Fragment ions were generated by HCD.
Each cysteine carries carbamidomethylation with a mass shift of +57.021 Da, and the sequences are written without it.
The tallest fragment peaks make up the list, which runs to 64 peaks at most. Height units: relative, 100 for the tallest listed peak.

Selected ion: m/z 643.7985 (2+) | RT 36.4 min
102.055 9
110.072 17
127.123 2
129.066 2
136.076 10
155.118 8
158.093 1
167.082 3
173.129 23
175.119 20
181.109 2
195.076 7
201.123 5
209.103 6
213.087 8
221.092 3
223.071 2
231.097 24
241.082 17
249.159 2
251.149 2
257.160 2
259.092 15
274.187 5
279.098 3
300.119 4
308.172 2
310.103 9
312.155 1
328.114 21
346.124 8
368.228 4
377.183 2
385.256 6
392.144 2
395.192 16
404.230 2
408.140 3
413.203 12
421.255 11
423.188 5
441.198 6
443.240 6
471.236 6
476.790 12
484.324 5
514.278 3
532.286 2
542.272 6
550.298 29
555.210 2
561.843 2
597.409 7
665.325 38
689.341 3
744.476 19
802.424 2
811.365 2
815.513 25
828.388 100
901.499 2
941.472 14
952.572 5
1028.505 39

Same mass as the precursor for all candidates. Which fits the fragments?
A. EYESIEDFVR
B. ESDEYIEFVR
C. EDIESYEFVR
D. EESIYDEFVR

EESIYDEFVR, option D. Totals of matched b and y ions: 4 for A, 4 for B, 4 for C and 11 for D.

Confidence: 0.99
Peak identities: y(1) (175.119); y(2) (274.187); y(3) (421.255); y(4) (550.298); y(5) (665.325); y(6) (828.388); y(7) (941.472); y(7)++ (471.236); y(8) (1028.505); b(2) (259.092); b(3) (346.124); y(1)-NH3 (158.093); y(2)-NH3 (257.160); y(3)-NH3 (404.230); y(4)-H2O (532.286); y(6)-NH3 (811.365); b(2)-H2O (241.082); b(3)-H2O (328.114); b(4)-H2O (441.198); a(1) (102.055); a(2) (231.097); internal SI-CO (173.129); internal SI (201.123); internal YD (279.098); internal DEF (392.144); internal YDE (408.140); internal YDEF (555.210); imm. Y (136.076)
Probable second peptide in the scan: YGLHAFIVPIR, 2+, precursor 643.37. Ions: b(2) (221.092); y(3) (385.256); y(4) (484.324); b(5) (542.272); y(5) (597.409); b(6) (689.341); y(6) (744.476); b(7) (802.424); y(7) (815.513); b(8) (901.499); y(8) (952.572)